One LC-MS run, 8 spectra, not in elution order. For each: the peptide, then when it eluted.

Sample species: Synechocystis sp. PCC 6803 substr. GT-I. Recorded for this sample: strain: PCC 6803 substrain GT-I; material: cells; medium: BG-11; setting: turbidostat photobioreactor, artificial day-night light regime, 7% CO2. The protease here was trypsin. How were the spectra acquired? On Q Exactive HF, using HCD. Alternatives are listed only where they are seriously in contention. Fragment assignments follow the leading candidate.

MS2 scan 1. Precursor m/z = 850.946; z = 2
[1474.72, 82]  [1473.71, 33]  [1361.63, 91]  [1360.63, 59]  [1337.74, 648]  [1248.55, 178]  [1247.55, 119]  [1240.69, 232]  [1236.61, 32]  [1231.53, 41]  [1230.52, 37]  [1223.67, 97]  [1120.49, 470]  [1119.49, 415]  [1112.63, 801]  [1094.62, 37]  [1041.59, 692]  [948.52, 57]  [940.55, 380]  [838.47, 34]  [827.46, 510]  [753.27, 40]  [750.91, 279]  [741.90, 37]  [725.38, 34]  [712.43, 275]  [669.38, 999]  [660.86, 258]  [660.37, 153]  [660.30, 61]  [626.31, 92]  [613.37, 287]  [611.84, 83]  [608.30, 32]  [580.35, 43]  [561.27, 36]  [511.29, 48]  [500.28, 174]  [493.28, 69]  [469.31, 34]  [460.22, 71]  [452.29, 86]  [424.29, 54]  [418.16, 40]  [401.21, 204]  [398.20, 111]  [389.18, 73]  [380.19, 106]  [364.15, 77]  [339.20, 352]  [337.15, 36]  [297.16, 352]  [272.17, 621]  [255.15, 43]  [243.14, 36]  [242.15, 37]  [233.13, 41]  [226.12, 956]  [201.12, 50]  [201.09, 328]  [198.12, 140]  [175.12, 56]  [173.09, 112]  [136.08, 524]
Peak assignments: 175.12 (y(1)), 272.17 (y(2)), 401.21 (y(3)), 500.28 (y(4)), 613.37 (y(5)), 712.43 (y(6)), 827.46 (y(7)), 940.55 (y(8)), 1041.59 (y(9)), 1112.63 (y(10)), 1240.69 (y(11)), 1337.74 (y(12)), 669.38 (y(12) 2+), 750.91 (y(13) 2+), 201.09 (b(2)), 364.15 (b(3)), 660.30 (b(6)), 255.15 (y(2)-NH3), 1094.62 (y(10)-H2O), 1223.67 (y(11)-NH3), 611.84 (y(11)-H2O 2+), 660.37 (y(12)-H2O 2+), 660.86 (y(12)-NH3 2+), 741.90 (y(13)-H2O 2+), 173.09 (a(2)), 198.12 (int. PQ-CO), 226.12 (int. PQ), 297.16 (int. PQA), 389.18 (int. YPQ), 398.20 (int. PQAT), 460.22 (int. YPQA), 511.29 (int. PQATI), 626.31 (int. PQATID), 136.08 (immonium Y)
Rank 1: AEYPQATIDVIVEPR
Conf.: near certain
Other possibilities: -
Elution time: 48.7 minutes

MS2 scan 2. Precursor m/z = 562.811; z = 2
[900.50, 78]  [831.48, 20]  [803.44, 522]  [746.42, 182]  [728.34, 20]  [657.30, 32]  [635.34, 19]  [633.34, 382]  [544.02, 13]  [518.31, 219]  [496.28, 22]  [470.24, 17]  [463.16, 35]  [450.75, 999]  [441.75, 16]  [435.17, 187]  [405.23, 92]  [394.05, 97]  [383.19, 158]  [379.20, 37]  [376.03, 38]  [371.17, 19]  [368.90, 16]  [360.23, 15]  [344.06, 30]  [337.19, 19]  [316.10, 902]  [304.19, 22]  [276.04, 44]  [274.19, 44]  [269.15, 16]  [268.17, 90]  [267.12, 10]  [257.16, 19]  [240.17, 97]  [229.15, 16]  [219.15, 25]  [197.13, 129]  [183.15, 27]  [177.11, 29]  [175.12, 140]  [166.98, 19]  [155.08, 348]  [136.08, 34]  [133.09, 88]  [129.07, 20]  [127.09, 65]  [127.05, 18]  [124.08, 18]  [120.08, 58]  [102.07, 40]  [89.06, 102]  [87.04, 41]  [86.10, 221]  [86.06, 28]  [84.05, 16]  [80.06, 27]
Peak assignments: 175.12 (y(1)), 274.19 (y(2)), 405.23 (y(3)), 518.31 (y(4)), 633.34 (y(5)), 746.42 (y(6)), 803.44 (y(7)), 900.50 (y(8)), 450.75 (y(8) 2+), 379.20 (b(4)), 257.16 (y(2)-NH3), 441.75 (y(8)-H2O 2+), 84.05 (a(1)), 197.13 (a(2)), 127.09 (int. PG-CO), 155.08 (int. PG), 268.17 (int. IPG), 383.19 (int. PGLD), 496.28 (int. PGLDL), 86.10 (immonium L/I)
Rank 1: (pyro)-QIPGLDLMVR
Conf.: near certain
Other possibilities: -
Elution time: 72.4 minutes

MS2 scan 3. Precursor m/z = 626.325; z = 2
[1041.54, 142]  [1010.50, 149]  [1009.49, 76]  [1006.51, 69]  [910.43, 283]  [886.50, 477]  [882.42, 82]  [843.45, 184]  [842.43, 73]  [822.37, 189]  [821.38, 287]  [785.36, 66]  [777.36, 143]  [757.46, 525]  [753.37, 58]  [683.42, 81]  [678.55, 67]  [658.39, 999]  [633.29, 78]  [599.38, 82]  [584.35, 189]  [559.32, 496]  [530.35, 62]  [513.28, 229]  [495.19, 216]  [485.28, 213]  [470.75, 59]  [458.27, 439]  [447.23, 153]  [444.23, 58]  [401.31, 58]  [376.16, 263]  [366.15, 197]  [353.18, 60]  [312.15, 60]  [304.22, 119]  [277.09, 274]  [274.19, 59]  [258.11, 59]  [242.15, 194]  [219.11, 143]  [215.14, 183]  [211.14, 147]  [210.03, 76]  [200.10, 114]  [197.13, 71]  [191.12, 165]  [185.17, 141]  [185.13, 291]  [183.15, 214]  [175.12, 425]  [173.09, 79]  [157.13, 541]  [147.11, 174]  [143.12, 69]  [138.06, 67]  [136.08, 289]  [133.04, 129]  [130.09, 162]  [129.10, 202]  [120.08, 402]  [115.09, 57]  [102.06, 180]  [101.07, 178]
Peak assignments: 175.12 (y(1)), 274.19 (y(2)), 458.27 (y(4)), 559.32 (y(5)), 658.39 (y(6)), 757.46 (y(7)), 886.50 (y(8)), 219.11 (b(2)), 366.15 (b(3)), 495.19 (b(4)), 191.12 (a(2)), 376.16 (int. M(ox)EV), 102.06 (immonium E), 120.08 (immonium F)
Rank 1: FAM(ox)EVVTPSVR
Conf.: near certain
Other possibilities: -
Elution time: 34.4 minutes

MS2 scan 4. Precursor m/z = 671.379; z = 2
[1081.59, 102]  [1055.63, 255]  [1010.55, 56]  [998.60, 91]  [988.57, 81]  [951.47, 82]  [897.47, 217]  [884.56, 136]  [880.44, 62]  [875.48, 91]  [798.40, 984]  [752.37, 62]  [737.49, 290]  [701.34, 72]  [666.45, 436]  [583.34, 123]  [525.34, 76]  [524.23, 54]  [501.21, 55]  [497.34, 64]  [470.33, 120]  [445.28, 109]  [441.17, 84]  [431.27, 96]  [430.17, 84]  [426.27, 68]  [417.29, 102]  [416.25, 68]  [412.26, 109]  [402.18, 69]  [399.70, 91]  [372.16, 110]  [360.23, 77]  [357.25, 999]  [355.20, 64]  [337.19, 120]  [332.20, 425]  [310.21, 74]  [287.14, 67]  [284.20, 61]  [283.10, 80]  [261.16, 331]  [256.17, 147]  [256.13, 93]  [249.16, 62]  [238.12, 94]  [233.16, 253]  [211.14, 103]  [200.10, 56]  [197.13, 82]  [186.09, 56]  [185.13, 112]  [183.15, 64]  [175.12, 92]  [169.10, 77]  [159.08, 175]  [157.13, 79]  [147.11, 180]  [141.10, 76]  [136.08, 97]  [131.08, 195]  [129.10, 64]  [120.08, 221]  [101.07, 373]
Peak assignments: 147.11 (y(1)), 357.25 (y(3)), 470.33 (y(4)), 666.45 (y(6)), 737.49 (y(7)), 884.56 (y(8)), 998.60 (y(9)), 1055.63 (y(10)), 159.08 (b(2)), 287.14 (b(3)), 129.10 (y(1)-H2O), 441.17 (b(5)-NH3), 131.08 (a(2)), 310.21 (int. PVI), 101.07 (immonium Q), 120.08 (immonium F)
Rank 1: SAQGNFAPVIPLK
Conf.: near certain
Other possibilities: -
Elution time: 45.5 minutes

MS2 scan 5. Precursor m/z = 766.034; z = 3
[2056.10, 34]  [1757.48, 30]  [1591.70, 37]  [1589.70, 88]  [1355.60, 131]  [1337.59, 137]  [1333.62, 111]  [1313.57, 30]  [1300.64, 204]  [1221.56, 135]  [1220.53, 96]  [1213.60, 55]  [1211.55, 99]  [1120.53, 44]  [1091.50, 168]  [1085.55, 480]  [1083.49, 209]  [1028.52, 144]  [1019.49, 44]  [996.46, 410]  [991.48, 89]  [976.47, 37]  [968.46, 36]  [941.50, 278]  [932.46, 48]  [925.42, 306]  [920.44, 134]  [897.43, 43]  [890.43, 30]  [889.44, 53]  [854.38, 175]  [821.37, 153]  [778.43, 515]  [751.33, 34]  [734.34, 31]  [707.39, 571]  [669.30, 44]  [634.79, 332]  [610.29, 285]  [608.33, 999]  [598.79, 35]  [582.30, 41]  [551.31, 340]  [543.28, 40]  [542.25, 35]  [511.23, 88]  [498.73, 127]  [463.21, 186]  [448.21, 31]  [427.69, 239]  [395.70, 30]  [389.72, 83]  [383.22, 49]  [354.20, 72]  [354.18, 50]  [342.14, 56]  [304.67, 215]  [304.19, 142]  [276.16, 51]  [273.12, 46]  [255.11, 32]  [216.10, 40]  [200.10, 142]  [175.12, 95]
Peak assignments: 175.12 (y(1)), 383.22 (y(3)), 551.31 (y(5)), 276.16 (y(5) 2+), 608.33 (y(6)), 304.67 (y(6) 2+), 707.39 (y(7)), 354.20 (y(7) 2+), 778.43 (y(8)), 389.72 (y(8) 2+), 941.50 (y(9)), 1028.52 (y(10)), 1085.55 (y(11)), 543.28 (y(11) 2+), 1213.60 (y(12)), 1300.64 (y(13)), 511.23 (b(5)), 610.29 (b(6)), 354.18 (b(7) 2+), 854.38 (b(8)), 427.69 (b(8) 2+), 925.42 (b(9)), 463.21 (b(9) 2+), 996.46 (b(10)), 498.73 (b(10) 2+), 1083.49 (b(11)), 542.25 (b(11) 2+), 1211.55 (b(12)), 634.79 (b(13) 2+), 1355.60 (b(14)), 1589.70 (b(16)), 598.79 (y(12)-NH3 2+), 932.46 (b(10)-CH4SO), 1019.49 (b(11)-CH4SO), 1337.59 (b(14)-H2O), 669.30 (b(14)-H2O 2+), 582.30 (a(6)), 897.43 (a(9)), 968.46 (a(10)), 216.10 (int. SQ), 255.11 (int. SQG-H2O), 273.12 (int. SQG)
Rank 1: (pyro)-QDGARVPM(ox)AASQGSYAVGPAHAR
Conf.: near certain
Other possibilities: -
Elution time: 28.9 minutes

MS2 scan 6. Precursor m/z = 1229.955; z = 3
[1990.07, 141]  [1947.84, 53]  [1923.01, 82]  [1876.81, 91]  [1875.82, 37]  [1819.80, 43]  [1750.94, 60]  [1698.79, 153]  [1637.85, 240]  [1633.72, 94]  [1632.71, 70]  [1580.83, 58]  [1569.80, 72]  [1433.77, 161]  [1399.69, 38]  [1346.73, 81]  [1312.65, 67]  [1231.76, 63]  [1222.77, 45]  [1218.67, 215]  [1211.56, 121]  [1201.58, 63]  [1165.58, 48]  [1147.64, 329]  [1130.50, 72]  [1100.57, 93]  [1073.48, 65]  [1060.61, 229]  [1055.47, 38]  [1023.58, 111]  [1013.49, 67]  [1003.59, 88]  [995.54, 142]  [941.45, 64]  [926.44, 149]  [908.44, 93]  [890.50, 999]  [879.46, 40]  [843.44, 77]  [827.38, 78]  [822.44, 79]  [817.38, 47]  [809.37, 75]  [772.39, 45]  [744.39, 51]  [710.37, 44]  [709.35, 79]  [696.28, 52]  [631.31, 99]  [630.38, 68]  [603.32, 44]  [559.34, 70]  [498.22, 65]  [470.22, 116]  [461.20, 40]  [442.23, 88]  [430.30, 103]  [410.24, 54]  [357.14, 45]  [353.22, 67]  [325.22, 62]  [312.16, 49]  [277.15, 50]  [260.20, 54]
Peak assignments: 260.20 (y(2)), 430.30 (y(4)), 559.34 (y(5)), 630.38 (y(6)), 890.50 (y(8)), 1003.59 (y(9)), 1060.61 (y(10)), 1147.64 (y(11)), 1218.67 (y(12)), 1346.73 (y(13)), 1433.77 (y(14)), 1580.83 (y(15)), 1637.85 (y(16)), 1750.94 (y(17)), 1990.07 (y(20)), 995.54 (y(20) 2+), 827.38 (b(8)), 926.44 (b(9)), 1073.48 (b(10)), 1130.50 (b(11)), 1698.79 (b(17)), 696.28 (b(7)-H2O), 809.37 (b(8)-H2O), 908.44 (b(9)-H2O), 1055.47 (b(10)-H2O), 1165.58 (b(12)-CH4SO), 1211.56 (b(12)-H2O), 312.16 (int. PVD), 353.22 (int. IPAA), 357.14 (int. PDSG), 410.24 (int. PAAIG), 461.20 (int. PYAE), 470.22 (int. PDSGI), 498.22 (int. PVDAD), 631.31 (int. PYAEGL)
Rank 1: ESPVDADLVM(ox)GVPDSGIPAAIGFSQASGIPYAEGLIK
Conf.: near certain
Other possibilities: -
Elution time: 69.7 minutes

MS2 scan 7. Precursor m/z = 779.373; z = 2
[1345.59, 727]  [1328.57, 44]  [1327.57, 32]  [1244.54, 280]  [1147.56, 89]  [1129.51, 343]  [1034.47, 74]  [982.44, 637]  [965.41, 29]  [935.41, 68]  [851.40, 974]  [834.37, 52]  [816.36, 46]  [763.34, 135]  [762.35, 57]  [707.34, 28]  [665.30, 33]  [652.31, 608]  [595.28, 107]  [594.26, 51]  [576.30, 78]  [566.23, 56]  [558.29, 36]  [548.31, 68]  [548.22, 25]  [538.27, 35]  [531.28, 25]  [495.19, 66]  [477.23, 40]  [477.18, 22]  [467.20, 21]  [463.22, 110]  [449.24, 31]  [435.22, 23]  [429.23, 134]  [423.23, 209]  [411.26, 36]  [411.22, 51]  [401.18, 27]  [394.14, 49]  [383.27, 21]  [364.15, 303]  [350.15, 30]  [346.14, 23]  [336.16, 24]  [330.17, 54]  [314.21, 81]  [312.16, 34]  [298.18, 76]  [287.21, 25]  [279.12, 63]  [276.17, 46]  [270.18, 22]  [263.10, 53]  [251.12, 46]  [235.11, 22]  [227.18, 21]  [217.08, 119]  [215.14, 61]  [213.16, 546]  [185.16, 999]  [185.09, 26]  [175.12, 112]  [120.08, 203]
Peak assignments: 175.12 (y(1)), 276.17 (y(2)), 423.23 (y(3)), 538.27 (y(4)), 595.28 (y(5)), 652.31 (y(6)), 851.40 (y(8)), 982.44 (y(9)), 1129.51 (y(10)), 1244.54 (y(11)), 1345.59 (y(12)), 213.16 (b(2)), 314.21 (b(3)), 429.23 (b(4)), 576.30 (b(5)), 707.34 (b(6)), 762.35 (y(7)-H2O), 763.34 (y(7)-NH3), 834.37 (y(8)-NH3), 965.41 (y(9)-NH3), 1327.57 (y(12)-H2O), 1328.57 (y(12)-NH3), 411.22 (b(4)-H2O), 558.29 (b(5)-H2O), 185.16 (a(2)), 548.31 (a(5)), 215.14 (int. IT), 217.08 (int. TD), 235.11 (int. DF-CO), 251.12 (int. FM-CO), 263.10 (int. DF), 279.12 (int. FM), 312.16 (int. ITD-H2O), 330.17 (int. ITD), 346.14 (int. TDF-H2O), 350.15 (int. FMA), 364.15 (int. TDF), 394.14 (int. DFM), 477.23 (int. ITDF), 495.19 (int. TDFM), 120.08 (immonium F)
Rank 1: VITDFMAQGGDFTR
Conf.: near certain
Other possibilities: -
Likely interfering peptide: SPLILVTDDDNSLR/2 at m/z 779.41, with 185.09 (b(2)), 298.18 (b(3)), 411.26 (b(4)), 935.41 (y(8)), 1034.47 (y(9)), 1147.56 (y(10))
Elution time: 48.2 minutes

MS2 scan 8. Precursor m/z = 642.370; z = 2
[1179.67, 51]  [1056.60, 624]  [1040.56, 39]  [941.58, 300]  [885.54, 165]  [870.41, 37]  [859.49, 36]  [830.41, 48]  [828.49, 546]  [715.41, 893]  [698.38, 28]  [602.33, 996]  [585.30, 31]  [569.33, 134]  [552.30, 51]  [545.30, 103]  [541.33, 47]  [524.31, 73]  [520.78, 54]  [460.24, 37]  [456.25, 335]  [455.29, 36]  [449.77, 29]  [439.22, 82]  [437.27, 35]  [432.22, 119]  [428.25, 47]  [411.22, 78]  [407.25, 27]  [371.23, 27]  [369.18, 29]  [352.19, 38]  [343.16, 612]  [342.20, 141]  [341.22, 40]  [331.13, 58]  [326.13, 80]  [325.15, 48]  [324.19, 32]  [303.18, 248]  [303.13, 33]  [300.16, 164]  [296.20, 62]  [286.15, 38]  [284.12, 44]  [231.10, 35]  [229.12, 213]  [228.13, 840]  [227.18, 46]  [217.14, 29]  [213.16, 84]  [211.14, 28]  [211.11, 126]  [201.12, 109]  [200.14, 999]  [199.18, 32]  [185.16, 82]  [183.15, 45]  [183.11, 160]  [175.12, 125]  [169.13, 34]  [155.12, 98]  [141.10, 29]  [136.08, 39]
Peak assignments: 175.12 (y(1)), 303.18 (y(2)), 432.22 (y(3)), 545.30 (y(4)), 602.33 (y(5)), 715.41 (y(6)), 828.49 (y(7)), 941.58 (y(8)), 1056.60 (y(9)), 228.13 (b(2)), 343.16 (b(3)), 456.25 (b(4)), 569.33 (b(5)), 286.15 (y(2)-NH3), 585.30 (y(5)-NH3), 698.38 (y(6)-NH3), 211.11 (b(2)-NH3), 325.15 (b(3)-H2O), 326.13 (b(3)-NH3), 439.22 (b(4)-NH3), 552.30 (b(5)-NH3), 200.14 (a(2)), 428.25 (a(4)), 541.33 (a(5)), 199.18 (int. LL-CO), 201.12 (int. LD-CO), 227.18 (int. LL), 229.12 (int. LD), 300.16 (int. GLE), 342.20 (int. LDL), 455.29 (int. LDLL)
Rank 1: NLDLLLGLEQR
Conf.: near certain
Other possibilities: -
Elution time: 58.7 minutes